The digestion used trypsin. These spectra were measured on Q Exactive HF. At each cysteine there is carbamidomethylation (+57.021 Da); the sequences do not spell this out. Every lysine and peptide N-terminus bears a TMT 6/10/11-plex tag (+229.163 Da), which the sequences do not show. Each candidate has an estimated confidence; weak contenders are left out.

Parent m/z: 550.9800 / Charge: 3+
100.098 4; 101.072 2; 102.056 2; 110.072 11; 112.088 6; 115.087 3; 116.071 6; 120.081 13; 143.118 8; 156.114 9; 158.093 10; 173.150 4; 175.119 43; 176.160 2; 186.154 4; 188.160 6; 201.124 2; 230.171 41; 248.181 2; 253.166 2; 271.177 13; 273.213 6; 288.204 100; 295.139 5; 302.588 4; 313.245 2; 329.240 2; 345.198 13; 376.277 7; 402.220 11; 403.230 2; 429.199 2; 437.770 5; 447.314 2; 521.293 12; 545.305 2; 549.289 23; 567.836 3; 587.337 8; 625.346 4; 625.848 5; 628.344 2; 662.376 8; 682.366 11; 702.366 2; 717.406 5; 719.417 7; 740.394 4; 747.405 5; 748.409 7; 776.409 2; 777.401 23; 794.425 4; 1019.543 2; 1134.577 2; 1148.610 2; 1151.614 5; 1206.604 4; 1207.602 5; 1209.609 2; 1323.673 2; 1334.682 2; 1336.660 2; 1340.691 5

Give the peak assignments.
  112.088 immonium R-NH3
  120.081 immonium F
  158.093 y1-NH3
  175.119 y1
  230.171 whole tag
  271.177 y2-NH3
  288.204 y2
  345.198 b1
  402.220 b2
  403.230 y3
  437.770 y5++
  521.293 a3
  545.305 parent-NH3+++
  549.289 b3
  567.836 b6++
  587.337 DKN internal
  662.376 b4
  682.366 b8++
  702.366 DKND internal
  777.401 b5

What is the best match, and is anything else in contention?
{"DGFIDKNDLR": "99%"}

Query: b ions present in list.
b1, b2, b3, b4, b5, b6 and b8.